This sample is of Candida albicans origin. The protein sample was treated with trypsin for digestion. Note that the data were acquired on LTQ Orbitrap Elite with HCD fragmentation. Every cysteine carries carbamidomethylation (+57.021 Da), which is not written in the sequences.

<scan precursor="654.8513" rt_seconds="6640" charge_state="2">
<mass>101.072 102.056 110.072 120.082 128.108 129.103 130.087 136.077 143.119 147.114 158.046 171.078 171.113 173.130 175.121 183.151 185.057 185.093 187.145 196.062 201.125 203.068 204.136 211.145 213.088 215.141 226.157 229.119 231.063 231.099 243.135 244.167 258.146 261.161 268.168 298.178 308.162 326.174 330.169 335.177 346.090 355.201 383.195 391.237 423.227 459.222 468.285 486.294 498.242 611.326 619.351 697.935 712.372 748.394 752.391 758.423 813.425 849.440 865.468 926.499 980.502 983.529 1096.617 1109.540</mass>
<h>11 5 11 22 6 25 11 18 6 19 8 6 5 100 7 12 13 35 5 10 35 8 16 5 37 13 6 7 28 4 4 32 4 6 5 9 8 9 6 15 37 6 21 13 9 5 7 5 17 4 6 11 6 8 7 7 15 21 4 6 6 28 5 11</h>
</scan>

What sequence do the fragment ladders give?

Precursor record: m/z 654.8513 | charge 2+ | neutral mass 1307.688 Da.

Series: y; read from: C-terminus; start: water plus a proton (19.018):
y1 147.114: +128.096 = K
y2 204.136: +57.022 = G
y3 335.177: +131.041 = M
y4 498.242: +163.065 = Y
y5 611.326: +113.084 = L/I
y6 712.372: +101.046 = T
y7 813.425: +101.053 = T
y8 926.499: +113.074 = L/I
y9 983.529: +57.030 = G
y10 1096.617: +113.088 = L/I
The gap from the last y ion to the whole peptide (MH+) is 212.08, which corresponds to a gap consistent with D + P

b series, N-terminal residue first, counted from a proton (1.007):
b2 213.088: +212.081 = a gap consistent with D + P
b3 326.174: +113.086 = L/I
b4 383.195: +57.021 = G

Partial sequence: [212.081]LGLTTLYMGK. Read L as L or I.

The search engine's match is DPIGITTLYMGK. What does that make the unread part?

212.081: DP, 212.080 by calculation
Calculated mass 1307.680 Da; observed 1307.688 Da.

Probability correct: 99%
Assigned peaks: 147.114 y1; 204.136 y2; 335.177 y3; 498.242 y4; 611.326 y5; 712.372 y6; 813.425 y7; 926.499 y8; 983.529 y9; 1096.617 y10; 213.088 b2; 326.174 b3; 383.195 b4; 129.103 y1-H2O; 130.087 y1-NH3; 308.162 b3-H2O; 185.093 a2; 298.178 a3; 355.201 a4; 268.168 internal PIG; 136.077 immonium Y